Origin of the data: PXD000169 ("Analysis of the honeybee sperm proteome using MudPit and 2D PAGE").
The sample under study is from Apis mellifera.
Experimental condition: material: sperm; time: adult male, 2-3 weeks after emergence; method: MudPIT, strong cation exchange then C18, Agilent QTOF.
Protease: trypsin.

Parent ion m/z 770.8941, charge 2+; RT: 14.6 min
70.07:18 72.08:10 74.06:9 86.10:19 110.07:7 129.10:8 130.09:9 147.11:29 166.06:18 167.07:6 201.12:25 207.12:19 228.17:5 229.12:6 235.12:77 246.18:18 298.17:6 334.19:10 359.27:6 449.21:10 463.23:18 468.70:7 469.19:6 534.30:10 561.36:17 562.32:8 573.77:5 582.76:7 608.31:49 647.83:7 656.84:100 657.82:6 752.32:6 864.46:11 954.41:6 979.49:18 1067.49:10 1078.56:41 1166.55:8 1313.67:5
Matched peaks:
| m/z | ion |
|---|---|
| 70.07 | imm(P) |
| 72.08 | imm(V) |
| 74.06 | imm(T) |
| 86.10 | imm(L/I) |
| 110.07 | imm(H) |
| 129.10 | y1-H2O |
| 130.09 | y1-NH3 |
| 147.11 | y1 |
| 201.12 | a2 |
| 207.12 | PH-CO internal |
| 228.17 | y2-H2O |
| 229.12 | b2 |
| 235.12 | PH internal |
| 246.18 | y2 |
| 298.17 | a3 |
| 334.19 | PHV internal |
| 359.27 | y3 |
| 449.21 | PHVD internal |
| 463.23 | b4 |
| 561.36 | y5 |
| 582.76 | b11-H2O++ |
| 608.31 | y11++ |
| 647.83 | y12-H2O++ |
| 656.84 | y12++ |
| 864.46 | y8 |
| 979.49 | y9 |
| 1078.56 | y10 |
Likeliest peptide: DIPHVDTSDTTLVK
Estimated probability: 0.99
Lower-ranked matches: -
Chemical formula: C66H109N17O25; Monoisotopic mass: 1539.7781 Da; Backbone bonds with an ion: 9 of 13; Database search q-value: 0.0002; Species: Apis mellifera; Peptide ends: one end was not made by the enzyme; Order not shown by the fragments: D1-I2, T7-D9